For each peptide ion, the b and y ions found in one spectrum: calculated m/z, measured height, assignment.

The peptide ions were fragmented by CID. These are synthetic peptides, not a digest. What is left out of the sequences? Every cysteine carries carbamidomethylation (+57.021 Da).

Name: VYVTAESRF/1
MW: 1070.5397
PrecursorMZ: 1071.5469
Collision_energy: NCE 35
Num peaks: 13
322.187 4 y2
362.207 4 b3
409.219 73 y3
463.255 7 b4
534.292 7 b5
538.262 3 y4
609.299 15 y5
663.335 11 b6
710.347 8 y6
750.367 4 b7
809.415 9 y7
906.468 100 b8
972.479 4 y8

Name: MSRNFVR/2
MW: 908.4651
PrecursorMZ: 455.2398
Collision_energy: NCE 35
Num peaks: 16
175.119 57 y1
219.080 3 b2
245.116 1 b4^2
268.153 1 y4^2
274.187 6 y2
346.204 10 y5^2
368.184 7 b6^2
375.181 13 b3
389.720 9 y6^2
421.256 12 y3
489.224 7 b4
535.299 34 y4
636.292 23 b5
691.400 1 y5
735.361 100 b6
778.432 1 y6

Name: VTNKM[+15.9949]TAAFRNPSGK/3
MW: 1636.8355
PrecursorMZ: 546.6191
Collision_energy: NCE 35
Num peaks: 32
201.123 5 b2
204.134 9 y2
222.134 1 b4^2
291.166 2 y3
315.166 8 b3
346.176 1 b6^2
381.694 8 b7^2
388.219 16 y4
403.219 12 y7^2
417.213 8 b8^2
438.738 14 y8^2
443.261 10 b4
474.257 26 y9^2
502.262 24 y5
524.780 48 y10^2
568.798 6 b10^2
590.297 4 b5
598.298 45 y11^2
625.819 13 b11^2
658.363 6 y6
662.346 37 y12^2
674.346 10 b12^2
691.344 3 b6
717.862 24 b13^2
719.367 100 y13^2
762.381 15 b7
805.432 11 y7
833.419 2 b8
876.469 10 y8
947.506 10 y9
1048.553 1 y10
1195.589 1 y11

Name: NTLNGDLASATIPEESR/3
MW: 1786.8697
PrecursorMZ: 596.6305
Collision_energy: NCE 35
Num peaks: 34
175.119 1 y1
196.100 1 y3^2
216.098 27 b2
260.622 1 y4^2
262.151 9 y2
309.148 6 y5^2
329.182 20 b3
365.690 2 y6^2
391.194 5 y3
416.214 4 y7^2
443.225 14 b4
495.249 9 y9^2
500.246 9 b5
520.236 11 y4
587.309 100 y11^2
615.273 1 b6
617.289 64 y5
644.823 4 y12^2
673.333 18 y13^2
728.357 3 b7
730.355 15 y14^2
730.373 15 y6
786.897 21 y15^2
799.394 9 b8
831.421 4 y7
837.421 6 y16^2
886.427 2 b9
902.458 2 y8
957.464 1 b10
989.490 10 y9
1058.511 2 b11
1060.527 1 y10
1171.595 1 b12
1173.611 1 y11